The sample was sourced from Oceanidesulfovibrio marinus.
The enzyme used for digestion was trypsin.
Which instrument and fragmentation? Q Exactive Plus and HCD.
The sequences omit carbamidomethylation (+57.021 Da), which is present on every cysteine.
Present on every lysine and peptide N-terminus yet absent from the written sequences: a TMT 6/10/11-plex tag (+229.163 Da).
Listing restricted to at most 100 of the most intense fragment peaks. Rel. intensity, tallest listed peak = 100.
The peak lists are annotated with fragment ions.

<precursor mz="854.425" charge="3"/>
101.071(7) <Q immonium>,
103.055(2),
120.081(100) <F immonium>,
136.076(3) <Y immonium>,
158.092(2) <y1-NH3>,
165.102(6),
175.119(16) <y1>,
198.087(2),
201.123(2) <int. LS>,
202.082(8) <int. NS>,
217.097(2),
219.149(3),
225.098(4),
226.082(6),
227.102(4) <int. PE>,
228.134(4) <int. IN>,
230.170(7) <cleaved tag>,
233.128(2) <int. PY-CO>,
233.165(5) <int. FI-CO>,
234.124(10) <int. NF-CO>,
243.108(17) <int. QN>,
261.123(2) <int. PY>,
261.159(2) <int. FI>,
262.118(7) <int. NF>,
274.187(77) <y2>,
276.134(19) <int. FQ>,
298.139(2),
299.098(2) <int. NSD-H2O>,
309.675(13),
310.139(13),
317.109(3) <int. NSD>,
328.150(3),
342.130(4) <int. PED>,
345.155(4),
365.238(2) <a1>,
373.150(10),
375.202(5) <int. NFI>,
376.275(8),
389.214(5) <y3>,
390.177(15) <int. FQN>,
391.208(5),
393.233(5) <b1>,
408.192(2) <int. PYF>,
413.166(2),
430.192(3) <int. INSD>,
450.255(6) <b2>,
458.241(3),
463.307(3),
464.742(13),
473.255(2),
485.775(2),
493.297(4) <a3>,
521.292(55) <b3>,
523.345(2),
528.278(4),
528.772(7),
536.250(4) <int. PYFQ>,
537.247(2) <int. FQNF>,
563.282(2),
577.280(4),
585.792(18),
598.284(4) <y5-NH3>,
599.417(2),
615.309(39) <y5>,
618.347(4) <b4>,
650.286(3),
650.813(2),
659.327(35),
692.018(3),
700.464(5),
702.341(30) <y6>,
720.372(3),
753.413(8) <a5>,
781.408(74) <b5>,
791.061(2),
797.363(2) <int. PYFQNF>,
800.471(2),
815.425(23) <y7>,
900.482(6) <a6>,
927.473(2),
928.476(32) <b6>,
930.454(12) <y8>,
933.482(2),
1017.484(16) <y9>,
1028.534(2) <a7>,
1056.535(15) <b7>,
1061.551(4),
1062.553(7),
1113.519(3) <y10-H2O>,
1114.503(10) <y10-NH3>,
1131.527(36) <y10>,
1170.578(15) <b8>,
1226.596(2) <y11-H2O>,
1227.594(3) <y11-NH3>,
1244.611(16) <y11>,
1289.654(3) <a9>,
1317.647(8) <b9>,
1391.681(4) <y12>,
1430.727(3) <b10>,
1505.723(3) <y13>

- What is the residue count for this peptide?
  Peptide length = 20 residues.

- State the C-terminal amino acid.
  Arginine, R.

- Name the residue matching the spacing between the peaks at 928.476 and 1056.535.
  The residue mass of glutamine (Q) is 128.059, which matches the gap of 128.059.

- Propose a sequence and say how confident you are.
  YGAPYFQNFINSDLSPEDVR
Match confidence: 99%
Not ruled out: none in contention